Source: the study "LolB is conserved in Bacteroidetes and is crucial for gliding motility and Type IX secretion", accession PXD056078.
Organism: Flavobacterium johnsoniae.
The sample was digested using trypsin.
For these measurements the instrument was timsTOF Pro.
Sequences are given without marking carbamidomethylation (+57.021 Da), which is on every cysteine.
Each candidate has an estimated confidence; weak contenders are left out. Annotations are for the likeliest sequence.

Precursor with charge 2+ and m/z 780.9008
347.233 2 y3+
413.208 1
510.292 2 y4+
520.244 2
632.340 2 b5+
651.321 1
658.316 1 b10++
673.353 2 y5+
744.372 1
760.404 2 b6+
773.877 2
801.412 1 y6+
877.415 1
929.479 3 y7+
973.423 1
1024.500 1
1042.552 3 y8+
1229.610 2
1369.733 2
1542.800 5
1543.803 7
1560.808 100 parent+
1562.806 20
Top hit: KDFQIQQYYTVK
ID confidence: 0.90
Competing matches: -
Theoretical neutral mass: 1559.7984 Da; Precursor mass error: -7.3 ppm; Bond coverage: 7 of 11; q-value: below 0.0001; Order not fixed by the main ion series: K1-Q4, V11-K12